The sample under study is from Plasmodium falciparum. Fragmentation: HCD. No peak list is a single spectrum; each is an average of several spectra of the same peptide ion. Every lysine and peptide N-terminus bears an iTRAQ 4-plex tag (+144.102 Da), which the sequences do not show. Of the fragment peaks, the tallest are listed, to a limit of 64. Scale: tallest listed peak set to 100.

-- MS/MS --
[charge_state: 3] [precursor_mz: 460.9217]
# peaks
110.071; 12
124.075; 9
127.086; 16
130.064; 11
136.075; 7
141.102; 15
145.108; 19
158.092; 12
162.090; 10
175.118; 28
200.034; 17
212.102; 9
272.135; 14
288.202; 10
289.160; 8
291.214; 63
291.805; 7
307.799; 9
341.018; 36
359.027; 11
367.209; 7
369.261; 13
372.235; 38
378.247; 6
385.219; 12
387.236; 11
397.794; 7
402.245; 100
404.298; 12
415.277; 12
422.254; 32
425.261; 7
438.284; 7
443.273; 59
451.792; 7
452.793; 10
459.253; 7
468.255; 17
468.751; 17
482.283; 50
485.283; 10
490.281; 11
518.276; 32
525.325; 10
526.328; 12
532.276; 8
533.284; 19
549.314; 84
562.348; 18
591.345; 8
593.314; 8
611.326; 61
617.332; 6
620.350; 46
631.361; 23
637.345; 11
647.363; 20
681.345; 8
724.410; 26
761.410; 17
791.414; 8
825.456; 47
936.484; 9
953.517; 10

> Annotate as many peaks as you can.
y(1) +R 175.118
y(2) +N 289.160
y(3) +L 402.245
y(4) +F 549.314
y(5) +A 620.350
y(7) +GN 791.414
b(2) +LN 372.235
b(3) +A 443.273
b(5) +FG 647.363
b(6) +N 761.410
y(1)-NH3 158.092
y(2)-NH3 272.135
y(3)-NH3 385.219
b(3)-H2O 425.261
a(3) 415.277
tag ion 145.108

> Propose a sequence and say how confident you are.
1) LNAFGNAFLNR, 99%

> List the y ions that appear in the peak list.
y1, y2, y3, y4, y5 and y7.

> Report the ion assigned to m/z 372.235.
m/z 372.235 is labelled b(2), which refers to the first 2 residues (LN), charge 1+.